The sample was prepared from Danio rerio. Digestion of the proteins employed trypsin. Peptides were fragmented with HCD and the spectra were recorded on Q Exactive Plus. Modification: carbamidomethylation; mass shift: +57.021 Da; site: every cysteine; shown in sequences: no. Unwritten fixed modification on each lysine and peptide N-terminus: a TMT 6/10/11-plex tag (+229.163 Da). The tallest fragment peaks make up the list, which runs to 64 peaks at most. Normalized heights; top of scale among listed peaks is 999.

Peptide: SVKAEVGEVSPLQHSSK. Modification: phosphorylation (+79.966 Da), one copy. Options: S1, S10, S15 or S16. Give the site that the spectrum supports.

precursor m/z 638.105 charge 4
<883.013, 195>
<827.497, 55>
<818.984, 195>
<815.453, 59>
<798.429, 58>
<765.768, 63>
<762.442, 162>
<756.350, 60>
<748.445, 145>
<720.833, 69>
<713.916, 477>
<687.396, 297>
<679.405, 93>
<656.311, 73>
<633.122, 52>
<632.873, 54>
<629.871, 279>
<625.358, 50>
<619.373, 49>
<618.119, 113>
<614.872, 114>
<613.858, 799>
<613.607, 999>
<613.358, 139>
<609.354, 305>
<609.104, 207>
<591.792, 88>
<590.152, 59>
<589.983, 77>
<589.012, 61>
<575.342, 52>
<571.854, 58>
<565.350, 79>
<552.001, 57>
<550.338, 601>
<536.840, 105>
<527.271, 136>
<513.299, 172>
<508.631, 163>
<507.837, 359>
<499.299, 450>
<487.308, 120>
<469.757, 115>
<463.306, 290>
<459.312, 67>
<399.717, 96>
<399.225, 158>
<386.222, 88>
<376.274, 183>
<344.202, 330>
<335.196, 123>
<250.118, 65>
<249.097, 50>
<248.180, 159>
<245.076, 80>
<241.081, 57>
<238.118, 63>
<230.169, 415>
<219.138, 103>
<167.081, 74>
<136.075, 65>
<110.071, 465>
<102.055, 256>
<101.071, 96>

S10 fits y(4)²⁺ at 344.202, y(3) at 550.338 and y(4) at 687.396; the alternative, S15, fails to. S10, not S16, is consistent with y(4)²⁺ at 344.202, y(3) at 550.338 and y(4) at 687.396. For b(5)²⁺ at 487.308, b(6)²⁺ at 536.840 and b(8)²⁺ at 629.871, S10 gives a match and placement on S1 gives none. So it is S10: SVKAEVGEVS[Phospho]PLQHSSK.

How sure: 99%
Ions assigned:
613.607  prec-H3PO4⁴⁺
613.858  prec-H3PO4⁴⁺ iso1
550.338  y(3)
713.916  b(10)-H3PO4²⁺
110.071  imm H
230.169  intact tag
344.202  y(4)²⁺
687.396  y(4)
463.306  y(2)
629.871  b(8)²⁺
102.055  imm E
818.984  b(12)-H3PO4²⁺
883.013  b(13)-H3PO4²⁺
376.274  y(1)
513.299  y(7)²⁺
762.442  b(11)-H3PO4²⁺
399.225  y(5)-H2O²⁺
335.196  y(4)-H2O²⁺
487.308  b(5)²⁺
536.840  b(6)²⁺
101.071  imm Q
399.717  y(5)-NH3²⁺
679.405  b(9)²⁺
565.350  b(7)²⁺
815.453  y(5)
798.429  y(5)-NH3